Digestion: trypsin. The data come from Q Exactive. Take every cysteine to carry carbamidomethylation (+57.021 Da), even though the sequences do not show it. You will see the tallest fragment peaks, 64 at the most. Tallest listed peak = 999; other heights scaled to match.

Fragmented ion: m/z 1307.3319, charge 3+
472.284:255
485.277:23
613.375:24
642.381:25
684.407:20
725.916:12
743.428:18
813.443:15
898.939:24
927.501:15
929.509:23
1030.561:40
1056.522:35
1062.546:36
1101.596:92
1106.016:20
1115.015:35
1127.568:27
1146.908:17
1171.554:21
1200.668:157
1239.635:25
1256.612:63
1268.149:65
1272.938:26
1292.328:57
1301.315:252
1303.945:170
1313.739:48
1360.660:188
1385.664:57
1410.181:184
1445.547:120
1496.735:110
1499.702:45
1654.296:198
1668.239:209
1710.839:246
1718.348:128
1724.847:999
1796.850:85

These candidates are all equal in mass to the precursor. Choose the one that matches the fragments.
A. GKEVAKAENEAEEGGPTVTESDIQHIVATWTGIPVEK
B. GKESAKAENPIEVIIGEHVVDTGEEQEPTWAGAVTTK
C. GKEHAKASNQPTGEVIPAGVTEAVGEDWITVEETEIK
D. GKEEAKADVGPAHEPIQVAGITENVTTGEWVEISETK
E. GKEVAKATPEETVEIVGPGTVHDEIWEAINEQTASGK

GKEVAKAENEAEEGGPTVTESDIQHIVATWTGIPVEK, labeled A. Counting the matched b and y ions gives 31 for A, 0 for B, 0 for C, 1 for D and 5 for E.

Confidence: 0.99
Labelled peaks: 472.284 -> y4+; 642.381 -> y6+ +GI; 743.428 -> y7+ +T; 929.509 -> y8+ +W; 1030.561 -> y9+ +T; 1101.596 -> y10+ +A; 1200.668 -> y11+ +V; 1313.739 -> y12+ +I; 725.916 -> y13++ +H; 1062.546 -> y19++; 1239.635 -> y23++; 1268.149 -> y24++ +G; 1654.296 -> y31++; 1718.348 -> y32++ +K; 485.277 -> b5+; 613.375 -> b6+ +K; 684.407 -> b7+ +A; 813.443 -> b8+ +E; 927.501 -> b9+ +N; 1056.522 -> b10+ +E; 1127.568 -> b11+ +A; 1256.612 -> b12+ +E; 1385.664 -> b13+ +E; 1499.702 -> b15+ +GG; 1796.850 -> b18+ +PTV; 898.939 -> b18++; 1115.015 -> b22++; 1171.554 -> b23++ +I; 1360.660 -> b26++ +QHI; 1410.181 -> b27++ +V; 1724.847 -> b33++; 1106.016 -> b22-H2O++; 1301.315 -> precursor-H2O+++